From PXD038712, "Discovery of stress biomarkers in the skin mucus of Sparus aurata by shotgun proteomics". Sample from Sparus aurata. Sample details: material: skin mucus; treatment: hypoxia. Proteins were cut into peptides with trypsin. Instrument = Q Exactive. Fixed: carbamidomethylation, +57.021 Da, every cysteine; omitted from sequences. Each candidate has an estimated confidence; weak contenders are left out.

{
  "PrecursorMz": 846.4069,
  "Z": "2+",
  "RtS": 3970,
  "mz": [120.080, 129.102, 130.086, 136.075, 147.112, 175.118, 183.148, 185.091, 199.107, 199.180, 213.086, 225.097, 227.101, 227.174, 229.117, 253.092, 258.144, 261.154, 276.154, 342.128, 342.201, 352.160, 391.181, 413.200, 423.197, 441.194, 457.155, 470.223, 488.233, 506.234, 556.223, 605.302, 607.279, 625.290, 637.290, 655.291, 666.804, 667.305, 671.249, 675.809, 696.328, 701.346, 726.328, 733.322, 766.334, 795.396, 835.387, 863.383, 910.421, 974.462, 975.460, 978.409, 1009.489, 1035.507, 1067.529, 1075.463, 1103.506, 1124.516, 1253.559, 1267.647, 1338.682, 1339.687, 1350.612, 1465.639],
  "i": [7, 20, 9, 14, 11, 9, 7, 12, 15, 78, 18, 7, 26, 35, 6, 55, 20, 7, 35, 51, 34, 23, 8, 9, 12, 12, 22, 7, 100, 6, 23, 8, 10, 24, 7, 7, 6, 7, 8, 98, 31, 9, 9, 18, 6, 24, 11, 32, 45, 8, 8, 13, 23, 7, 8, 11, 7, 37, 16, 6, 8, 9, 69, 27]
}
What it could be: {"LLDPEDVDVAHPDEK": "firm"}
Mods: none
Error: -3.4 ppm
Backbone bonds with an ion: 13 of 14
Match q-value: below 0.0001
Neutral mass: 1690.799 Da
Residues whose order the peaks leave open: none
Assignments:
488.233,y4
675.809,y12^2
199.180,a2
1350.612,y12
342.128,internal DPE
910.421,y8
1124.516,y10
227.174,b2
276.154,y2
342.201,b3
696.328,y6
1465.639,y13
227.101,internal PE
625.290,y5
795.396,y7
556.223,internal PEDVD
1009.489,y9
457.155,internal DPED
258.144,y2-18
129.102,y1-18
213.086,internal DP
733.322,y13^2
1253.559,y11
199.107,internal PE-28
185.091,internal DP-28
441.194,internal PEDV
147.112,y1
607.279,y5-18
130.086,y1-17
1067.529,b10
391.181,y3
470.223,y4-18
655.291,internal PEDVDV
229.117,internal LD
666.804,y12-18^2
Likely also present: DHVATVVSTLNYENK (2+, m/z 845.42): b2 253.092, y2 261.154, b3 352.160, b4 423.197, y5 667.305, y11 1267.647, y12 1338.682